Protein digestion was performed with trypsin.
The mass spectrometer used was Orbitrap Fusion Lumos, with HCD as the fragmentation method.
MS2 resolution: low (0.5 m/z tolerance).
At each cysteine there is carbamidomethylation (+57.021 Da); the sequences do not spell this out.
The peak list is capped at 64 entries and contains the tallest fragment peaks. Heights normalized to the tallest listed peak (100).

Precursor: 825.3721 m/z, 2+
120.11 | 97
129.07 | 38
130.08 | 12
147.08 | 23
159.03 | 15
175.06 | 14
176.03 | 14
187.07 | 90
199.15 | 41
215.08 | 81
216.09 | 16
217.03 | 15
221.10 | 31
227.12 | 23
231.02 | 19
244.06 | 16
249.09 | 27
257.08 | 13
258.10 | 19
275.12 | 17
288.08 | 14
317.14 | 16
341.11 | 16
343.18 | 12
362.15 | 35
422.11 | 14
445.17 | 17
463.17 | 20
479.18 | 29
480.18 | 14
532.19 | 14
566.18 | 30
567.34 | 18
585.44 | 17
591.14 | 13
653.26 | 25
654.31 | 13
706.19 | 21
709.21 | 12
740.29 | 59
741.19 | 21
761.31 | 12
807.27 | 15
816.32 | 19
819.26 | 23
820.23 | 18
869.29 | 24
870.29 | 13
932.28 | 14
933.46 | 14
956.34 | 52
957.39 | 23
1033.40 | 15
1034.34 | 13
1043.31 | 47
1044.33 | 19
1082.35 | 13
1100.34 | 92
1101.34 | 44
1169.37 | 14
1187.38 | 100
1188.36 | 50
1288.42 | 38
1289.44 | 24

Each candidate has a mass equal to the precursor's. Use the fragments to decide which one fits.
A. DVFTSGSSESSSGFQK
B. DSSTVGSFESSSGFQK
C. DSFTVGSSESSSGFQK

Answer: A, DVFTSGSSESSSGFQK. Per candidate, the matched b and y ions number 16 for A, 8 for B and 11 for C.

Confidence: confident, 99%
Ion assignments: 120.11 immonium F, 129.07 y1-H2O, 147.08 y1, 187.07 a2, 215.08 b2, 257.08 y2-H2O, 258.10 y2-NH3, 275.12 y2, 362.15 b3, 422.11 y3, 445.17 b4-H2O, 463.17 b4, 479.18 y4, 532.19 b5-H2O, 566.18 y5, 653.26 y6, 654.31 y6 isotope, 740.29 y7, 741.19 y7 isotope, 816.32 precursor-H2O 2+, 869.29 y8, 870.29 y8 isotope, 956.34 y9, 957.39 y9 isotope, 1043.31 y10, 1044.33 y10 isotope, 1082.35 y11-H2O, 1100.34 y11, 1101.34 y11 isotope, 1169.37 y12-H2O, 1187.38 y12, 1188.36 y12 isotope, 1288.42 y13, 1289.44 y13 isotope